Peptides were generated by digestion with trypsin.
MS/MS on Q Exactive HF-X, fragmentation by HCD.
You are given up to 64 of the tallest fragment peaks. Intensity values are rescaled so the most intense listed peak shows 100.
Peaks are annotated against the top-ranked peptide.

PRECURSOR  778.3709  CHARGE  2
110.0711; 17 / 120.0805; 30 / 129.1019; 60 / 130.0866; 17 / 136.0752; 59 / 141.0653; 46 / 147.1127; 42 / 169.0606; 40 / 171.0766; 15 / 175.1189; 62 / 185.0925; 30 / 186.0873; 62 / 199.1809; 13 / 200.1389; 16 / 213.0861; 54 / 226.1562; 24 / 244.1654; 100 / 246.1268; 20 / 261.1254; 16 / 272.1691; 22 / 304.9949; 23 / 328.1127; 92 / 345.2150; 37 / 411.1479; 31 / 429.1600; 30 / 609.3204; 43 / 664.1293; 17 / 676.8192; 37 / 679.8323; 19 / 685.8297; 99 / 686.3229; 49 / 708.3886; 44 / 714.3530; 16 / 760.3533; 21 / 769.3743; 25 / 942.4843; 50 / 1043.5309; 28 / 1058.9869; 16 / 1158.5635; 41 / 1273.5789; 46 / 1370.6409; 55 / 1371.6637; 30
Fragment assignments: 147.11 (y1), 244.17 (y2), 345.22 (y3), 609.32 (y5), 708.39 (y6), 942.48 (y8), 1043.53 (y9), 1158.56 (y10), 1273.58 (y11), 1370.64 (y12), 685.83 (y12++), 186.09 (b2), 129.10 (y1-H2O), 130.09 (y1-NH3), 226.16 (y2-H2O), 676.82 (y12-H2O++), 169.06 (b2-NH3), 769.37 (p-H2O++), 185.09 (int. PD-CO), 213.09 (int. PD), 328.11 (int. PDD), 429.16 (int. PDDT), 136.08 (immonium Y)
Candidate peptides:
1. ANPDDTYAVTYTPK [firm]
Modifications: none
Monoisotopic mass: 1554.7202 Da
Explained intensity: 70%
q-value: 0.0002
Neutral mass: 1554.727 Da
Order not shown by the fragments: A1-N2, Y7-A8, T10-Y11